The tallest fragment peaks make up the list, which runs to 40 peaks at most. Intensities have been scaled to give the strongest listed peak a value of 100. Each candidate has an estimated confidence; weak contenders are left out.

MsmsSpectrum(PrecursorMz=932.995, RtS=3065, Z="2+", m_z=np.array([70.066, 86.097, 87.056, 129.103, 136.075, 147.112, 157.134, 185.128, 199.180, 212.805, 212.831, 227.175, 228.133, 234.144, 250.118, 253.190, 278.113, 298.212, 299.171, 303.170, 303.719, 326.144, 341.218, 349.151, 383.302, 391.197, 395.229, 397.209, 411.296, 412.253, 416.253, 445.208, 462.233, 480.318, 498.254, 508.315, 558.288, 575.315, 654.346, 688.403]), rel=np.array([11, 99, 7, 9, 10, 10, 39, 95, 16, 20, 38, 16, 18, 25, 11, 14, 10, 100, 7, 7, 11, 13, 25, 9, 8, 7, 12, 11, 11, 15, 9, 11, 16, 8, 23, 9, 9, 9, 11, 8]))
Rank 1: AILLNYPNNPTGVTYSK, very strong
Backbone bonds with an ion: 9 of 16 | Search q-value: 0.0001 | Measured neutral mass: 1863.975 Da | Residues whose order the peaks leave open: A1-I2, N5-Y6, P7-T11, G12-V13
Peak assignments: [(298.212, "b3"), (86.097, "imm(L/I)"), (185.128, "b2"), (157.134, "a2"), (234.144, "y2"), (341.218, "internal-LLN"), (498.254, "y4"), (228.133, "internal-LN"), (227.175, "internal-IL"), (199.180, "internal-IL-CO"), (326.144, "internal-PNN"), (397.209, "y3"), (411.296, "b4"), (654.346, "y6"), (250.118, "internal-NY-CO"), (70.066, "imm(P)"), (147.112, "y1"), (136.075, "imm(Y)"), (278.113, "internal-NY"), (129.103, "y1-H2O"), (508.315, "b5-NH3"), (383.302, "a4"), (688.403, "b6"), (391.197, "internal-LNY"), (87.056, "imm(N)")]

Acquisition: The origin of the sample is Fructobacillus tropaeoli. Sample conditions: strain: CRL 2034; material: cell-free extract; medium: MRSf; time: 24 h growth; extract: size-exclusion chromatography selenium peak fraction, trypsin digest. Cleavage enzyme: trypsin. Fragmentation: HCD; instrument: Q Exactive HF.